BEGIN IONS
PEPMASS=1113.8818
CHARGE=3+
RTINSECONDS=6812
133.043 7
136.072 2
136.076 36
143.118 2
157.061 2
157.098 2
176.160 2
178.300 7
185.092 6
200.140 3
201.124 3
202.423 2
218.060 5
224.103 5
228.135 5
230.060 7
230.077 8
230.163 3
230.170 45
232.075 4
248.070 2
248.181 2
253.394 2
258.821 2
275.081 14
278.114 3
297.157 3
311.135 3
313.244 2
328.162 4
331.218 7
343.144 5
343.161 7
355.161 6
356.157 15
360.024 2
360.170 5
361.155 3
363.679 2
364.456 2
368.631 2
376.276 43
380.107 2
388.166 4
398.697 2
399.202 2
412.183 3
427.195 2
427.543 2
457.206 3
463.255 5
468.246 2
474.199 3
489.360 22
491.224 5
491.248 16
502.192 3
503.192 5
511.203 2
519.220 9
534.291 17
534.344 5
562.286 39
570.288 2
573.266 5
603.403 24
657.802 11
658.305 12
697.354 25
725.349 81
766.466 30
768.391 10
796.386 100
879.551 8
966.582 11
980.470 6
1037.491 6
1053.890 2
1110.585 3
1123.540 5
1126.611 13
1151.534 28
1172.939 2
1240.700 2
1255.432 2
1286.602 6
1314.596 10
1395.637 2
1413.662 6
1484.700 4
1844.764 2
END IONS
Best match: [+229.1629]-TC[+57.0215]AYAPSGNYVAC[+57.0215]GGLDNIC[+57.0215]SIYNLK[+229.1629], secure
Formula: C139[13C]8H229N35[15N]2O45S3 | Calculated mass: 3338.6140 Da | Precursor error: +2.9 ppm | Bond coverage: 18 of 25 | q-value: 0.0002 | Measured neutral mass: 3338.624 Da | Peptide ends: one end was not made by the enzyme | Order not shown by the fragments: P6-S7, C13-I19
Identified fragments: 133.043: C(cam) immonium; 136.076: Y immonium; 157.098: internal PS-CO; 185.092: internal PS; 200.140: internal NI-CO; 201.124: internal SI; 218.060: internal C[+57.0215]G; 228.135: internal NI; 230.060: internal C[+57.0215]S-H2O; 230.077: internal DN; 230.170: cleaved tag; 232.075: internal C[+57.0215]A; 248.070: internal C[+57.0215]S; 275.081: internal C[+57.0215]GG; 278.114: internal NY; 331.218: b1; 343.144: internal IC[+57.0215]S-H2O; 343.161: internal LDN; 356.157: internal PSGN; 361.155: internal IC[+57.0215]S; 376.276: y1; 388.166: internal NIC[+57.0215]; 463.255: a2; 489.360: y2; 491.248: b2; 503.192: internal DNIC[+57.0215]; 519.220: internal PSGNY; 534.291: a3; 562.286: b3; 603.403: y3; 697.354: a4; 725.349: b4; 766.466: y4; 768.391: a5; 796.386: b5; 879.551: y5; 966.582: y6; 980.470: b7; 1037.491: b8; 1123.540: a9; 1126.611: y7; 1151.534: b9; 1286.602: a10; 1314.596: b10; 1413.662: b11; 1484.700: b12

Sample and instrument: The sample comes from Mus musculus. enzyme=trypsin. The data come from Orbitrap Fusion Lumos.